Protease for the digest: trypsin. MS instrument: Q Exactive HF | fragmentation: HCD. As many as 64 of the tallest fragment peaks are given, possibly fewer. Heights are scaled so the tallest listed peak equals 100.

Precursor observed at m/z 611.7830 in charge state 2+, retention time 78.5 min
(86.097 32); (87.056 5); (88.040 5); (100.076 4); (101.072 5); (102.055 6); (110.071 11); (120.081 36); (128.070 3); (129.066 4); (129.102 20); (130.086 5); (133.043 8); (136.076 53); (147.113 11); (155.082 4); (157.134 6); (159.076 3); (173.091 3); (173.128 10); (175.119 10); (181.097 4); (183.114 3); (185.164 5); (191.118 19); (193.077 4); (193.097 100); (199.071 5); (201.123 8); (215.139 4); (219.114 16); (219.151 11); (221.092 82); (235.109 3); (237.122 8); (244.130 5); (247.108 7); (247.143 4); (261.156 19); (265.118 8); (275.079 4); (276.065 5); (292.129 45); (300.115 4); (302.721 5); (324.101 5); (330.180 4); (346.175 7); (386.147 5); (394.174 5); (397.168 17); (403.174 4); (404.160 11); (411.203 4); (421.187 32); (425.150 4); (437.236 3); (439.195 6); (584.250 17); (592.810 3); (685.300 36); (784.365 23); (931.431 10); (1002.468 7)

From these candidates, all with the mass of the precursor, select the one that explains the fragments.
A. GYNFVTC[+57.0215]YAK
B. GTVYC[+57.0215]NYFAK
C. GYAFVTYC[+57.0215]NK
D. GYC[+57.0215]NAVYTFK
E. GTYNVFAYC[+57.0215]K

Choice C (GYAFVTYC[+57.0215]NK). Tally of matched b and y ions: 3 for A, 2 for B, 11 for C, 3 for D and 2 for E.

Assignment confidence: 99%
What each peak is: 147.113 y1 +K; 261.156 y2 +N; 421.187 y3 +C[+57.0215]; 584.250 y4 +Y; 685.300 y5 +T; 784.365 y6 +V; 931.431 y7 +F; 1002.468 y8 +A; 221.092 b2 +GY; 292.129 b3 +A; 439.195 b4 +F; 129.102 y1-18; 130.086 y1-17; 244.130 y2-17; 403.174 y3-18; 404.160 y3-17; 193.097 a2; 411.203 a4; 173.128 VT-28 internal; 183.114 VT-18 internal; 191.118 AF-28 internal; 201.123 VT internal; 219.114 AF internal; 219.151 FV-28 internal; 235.109 YA internal; 237.122 TY-28 internal; 247.108 TY-18 internal; 247.143 FV internal; 265.118 TY internal; 275.079 C[+57.0215]N internal; 324.101 YC[+57.0215] internal; 425.150 TYC[+57.0215] internal; 87.056 Imm-N; 120.081 Imm-F; 133.043 Imm-C(cam); 136.076 Imm-Y